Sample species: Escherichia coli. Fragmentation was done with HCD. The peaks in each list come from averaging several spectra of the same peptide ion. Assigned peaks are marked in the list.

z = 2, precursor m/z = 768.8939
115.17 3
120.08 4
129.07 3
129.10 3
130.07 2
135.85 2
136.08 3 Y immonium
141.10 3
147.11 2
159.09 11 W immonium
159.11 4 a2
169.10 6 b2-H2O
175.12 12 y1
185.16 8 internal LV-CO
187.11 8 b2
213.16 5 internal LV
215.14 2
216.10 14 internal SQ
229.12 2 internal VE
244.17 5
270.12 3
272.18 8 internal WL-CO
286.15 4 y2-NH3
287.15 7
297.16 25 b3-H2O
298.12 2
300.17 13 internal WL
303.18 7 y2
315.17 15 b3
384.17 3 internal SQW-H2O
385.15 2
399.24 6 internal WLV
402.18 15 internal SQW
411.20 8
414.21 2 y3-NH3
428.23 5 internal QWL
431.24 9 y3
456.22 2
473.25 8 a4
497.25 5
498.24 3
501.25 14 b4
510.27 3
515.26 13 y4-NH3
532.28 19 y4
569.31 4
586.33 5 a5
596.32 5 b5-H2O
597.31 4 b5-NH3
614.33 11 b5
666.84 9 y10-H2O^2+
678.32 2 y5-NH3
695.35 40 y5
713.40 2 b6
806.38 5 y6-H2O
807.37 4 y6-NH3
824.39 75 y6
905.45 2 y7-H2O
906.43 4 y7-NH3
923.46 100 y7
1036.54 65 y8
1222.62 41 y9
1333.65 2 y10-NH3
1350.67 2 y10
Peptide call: VSQWLVEYTQQR (almost certain, 99%)
PTMs: none | Calculated mass: 1535.7732 Da | Share of listed intensity explained: 90% | Bonds covered: 10 of 11 | Protein: Aerobic glycerol-3-phosphate dehydrogenase (glpD, P13035) | Protein positions: 485-496 | Order not shown by the fragments: V1-S2